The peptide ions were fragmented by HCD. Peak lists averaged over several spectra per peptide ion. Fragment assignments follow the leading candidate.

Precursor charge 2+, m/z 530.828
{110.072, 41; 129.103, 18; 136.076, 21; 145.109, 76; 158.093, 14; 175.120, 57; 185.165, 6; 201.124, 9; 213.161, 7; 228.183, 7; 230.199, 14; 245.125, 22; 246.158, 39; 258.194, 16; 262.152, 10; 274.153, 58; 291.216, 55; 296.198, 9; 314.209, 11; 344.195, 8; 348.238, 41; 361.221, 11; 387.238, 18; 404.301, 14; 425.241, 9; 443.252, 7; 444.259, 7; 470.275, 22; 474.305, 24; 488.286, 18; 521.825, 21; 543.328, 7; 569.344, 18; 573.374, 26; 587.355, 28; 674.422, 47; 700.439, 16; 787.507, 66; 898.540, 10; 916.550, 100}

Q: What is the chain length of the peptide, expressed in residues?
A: Residue count: 8.

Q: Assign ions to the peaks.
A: 175.12: y(1) +R, 262.15: y(2) +S, 361.22: y(3) +V, 474.31: y(4) +I, 573.37: y(5) +V, 674.42: y(6) +T, 787.51: y(7) +L, 274.15: b(1) +[+144.1021]-E, 387.24: b(2) +L, 488.29: b(3) +T, 587.36: b(4) +V, 700.44: b(5) +I, 158.09: y(1)-NH3, 245.13: y(2)-NH3, 344.20: y(3)-NH3, 470.28: b(3)-H2O, 569.34: b(4)-H2O, 246.16: a(1), 521.83: p-H2O^2, 185.17: int VI-CO, 201.12: int TV, 213.16: int VI, 296.20: int LTV-H2O, 314.21: int LTV, 145.11: whole tag

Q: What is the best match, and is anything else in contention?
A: [+144.1021]-ELTVIVSR (0.99)

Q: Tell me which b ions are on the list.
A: b1, b2, b3, b4 and b5.

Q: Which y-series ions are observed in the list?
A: y1, y2, y3, y4, y5, y6 and y7.